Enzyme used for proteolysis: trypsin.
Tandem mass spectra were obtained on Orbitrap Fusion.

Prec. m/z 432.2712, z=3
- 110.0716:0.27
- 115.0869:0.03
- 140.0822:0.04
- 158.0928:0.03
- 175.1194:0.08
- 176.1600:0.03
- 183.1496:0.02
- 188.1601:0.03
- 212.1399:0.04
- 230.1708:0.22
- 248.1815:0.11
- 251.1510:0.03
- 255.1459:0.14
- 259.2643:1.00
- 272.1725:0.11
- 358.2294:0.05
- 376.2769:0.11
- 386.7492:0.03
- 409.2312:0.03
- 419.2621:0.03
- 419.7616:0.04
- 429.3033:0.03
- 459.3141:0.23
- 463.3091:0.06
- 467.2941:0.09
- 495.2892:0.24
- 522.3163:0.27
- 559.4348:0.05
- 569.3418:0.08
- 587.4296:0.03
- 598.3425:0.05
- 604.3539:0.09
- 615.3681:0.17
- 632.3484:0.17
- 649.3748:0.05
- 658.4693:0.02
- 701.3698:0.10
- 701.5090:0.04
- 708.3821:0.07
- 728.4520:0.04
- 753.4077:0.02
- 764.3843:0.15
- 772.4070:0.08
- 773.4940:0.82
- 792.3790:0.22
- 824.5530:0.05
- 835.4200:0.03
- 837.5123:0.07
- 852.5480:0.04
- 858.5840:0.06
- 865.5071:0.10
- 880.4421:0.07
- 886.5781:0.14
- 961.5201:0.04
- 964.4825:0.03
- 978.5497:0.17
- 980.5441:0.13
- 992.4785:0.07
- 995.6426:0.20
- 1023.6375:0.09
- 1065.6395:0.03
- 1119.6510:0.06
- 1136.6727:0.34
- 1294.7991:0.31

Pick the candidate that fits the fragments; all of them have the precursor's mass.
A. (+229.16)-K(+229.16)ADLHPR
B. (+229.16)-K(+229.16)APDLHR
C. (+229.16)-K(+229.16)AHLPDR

Candidate A. Compare the matched b and y ions: 10 for A, 4 for B and 4 for C.

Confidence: 0.99
Ion assignments:
mz,ion
110.0716,imm. H
158.0928,y1-NH3
175.1194,y1
230.1708,tag ion
255.1459,y2-NH3
272.1725,y2
409.2312,y3
522.3163,y4
559.4348,a1
587.4296,b1
658.4693,b2
708.3821,y6
773.4940,b3
858.5840,a4
886.5781,b4
995.6426,a5
1023.6375,b5
1294.7991,prec